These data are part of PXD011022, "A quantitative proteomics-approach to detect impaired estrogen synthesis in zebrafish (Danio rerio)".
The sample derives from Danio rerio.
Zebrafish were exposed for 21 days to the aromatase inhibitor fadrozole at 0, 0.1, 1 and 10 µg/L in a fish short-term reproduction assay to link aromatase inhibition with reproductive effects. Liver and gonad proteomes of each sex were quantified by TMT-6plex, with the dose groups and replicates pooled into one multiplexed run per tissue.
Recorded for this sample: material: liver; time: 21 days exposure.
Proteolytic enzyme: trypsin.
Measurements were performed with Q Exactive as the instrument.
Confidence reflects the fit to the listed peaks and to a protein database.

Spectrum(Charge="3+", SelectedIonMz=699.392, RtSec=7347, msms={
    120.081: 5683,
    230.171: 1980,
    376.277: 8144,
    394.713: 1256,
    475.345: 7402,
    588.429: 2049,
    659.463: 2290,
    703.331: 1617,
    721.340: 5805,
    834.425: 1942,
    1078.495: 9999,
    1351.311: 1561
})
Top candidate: (tmt)-EMSGSLEDVFLAIVK(tmt)
Chance of being right: 99%
Other possibilities: none in contention
PTMs: a TMT 6/10/11-plex tag on the N-terminus and a TMT 6/10/11-plex tag on K15
Elemental formula: C89[13C]8H160N18[15N]2O28S
Calculated mass: 2095.1641 Da
Source protein: Annexin A4 isoform X1 (anxa4, A0AC58GJ28)
Protein's organism: Danio rerio
Measured neutral mass: 2095.154 Da
Residues whose order the peaks leave open: E1-S5, E7-D8, V9-L11
Peak labels:
1078.495: b8
376.277: y1
475.345: y2
721.340: b5
120.081: Imm-F
659.463: y4
588.429: y3
230.171: cleaved tag
834.425: b6
703.331: b5-H2O